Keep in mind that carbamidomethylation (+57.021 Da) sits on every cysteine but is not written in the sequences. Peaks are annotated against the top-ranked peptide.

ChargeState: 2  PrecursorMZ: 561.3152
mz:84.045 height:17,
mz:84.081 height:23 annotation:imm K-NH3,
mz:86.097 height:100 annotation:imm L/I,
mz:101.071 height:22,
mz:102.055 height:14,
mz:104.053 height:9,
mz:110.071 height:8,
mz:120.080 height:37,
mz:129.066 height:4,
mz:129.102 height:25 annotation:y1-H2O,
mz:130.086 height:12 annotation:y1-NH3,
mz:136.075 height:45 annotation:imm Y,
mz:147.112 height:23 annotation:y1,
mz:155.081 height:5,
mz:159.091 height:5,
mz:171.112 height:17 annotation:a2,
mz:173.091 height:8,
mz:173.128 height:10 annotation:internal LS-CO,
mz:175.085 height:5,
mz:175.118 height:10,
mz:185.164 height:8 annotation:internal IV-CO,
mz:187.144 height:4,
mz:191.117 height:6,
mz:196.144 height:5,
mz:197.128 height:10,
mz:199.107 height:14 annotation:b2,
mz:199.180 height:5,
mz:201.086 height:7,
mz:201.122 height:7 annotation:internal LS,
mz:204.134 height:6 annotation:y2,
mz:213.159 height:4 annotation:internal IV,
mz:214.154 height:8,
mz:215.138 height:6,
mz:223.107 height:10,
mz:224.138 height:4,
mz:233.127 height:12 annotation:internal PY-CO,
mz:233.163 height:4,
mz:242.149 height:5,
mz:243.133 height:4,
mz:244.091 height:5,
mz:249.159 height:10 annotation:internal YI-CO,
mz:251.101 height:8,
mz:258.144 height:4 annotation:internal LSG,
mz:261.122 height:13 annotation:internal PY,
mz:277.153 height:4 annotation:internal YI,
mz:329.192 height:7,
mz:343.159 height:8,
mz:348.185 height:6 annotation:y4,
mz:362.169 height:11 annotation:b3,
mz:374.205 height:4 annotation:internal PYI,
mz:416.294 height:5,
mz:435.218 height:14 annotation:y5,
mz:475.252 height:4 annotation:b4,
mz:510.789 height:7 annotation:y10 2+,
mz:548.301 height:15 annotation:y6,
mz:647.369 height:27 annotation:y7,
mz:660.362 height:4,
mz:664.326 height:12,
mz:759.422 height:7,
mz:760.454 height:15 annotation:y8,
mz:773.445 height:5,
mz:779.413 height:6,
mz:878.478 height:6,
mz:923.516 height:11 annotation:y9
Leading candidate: TPYIVLSGSGK (99%)
Mods: none
Molecular formula: C51H84N12O16
Error: +2.7 ppm
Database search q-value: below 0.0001
From protein: Spliceosome associated factor 1, recruiter of U4/U6.U5 tri-snRNP (sart1, A0A671YAQ5)
Protein's organism: Sparus aurata

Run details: This sample is of Sparus aurata origin. Conditions of this sample: material: skin mucus; treatment: hypoxia. The protease used was trypsin. The mass spectrometer was Q Exactive.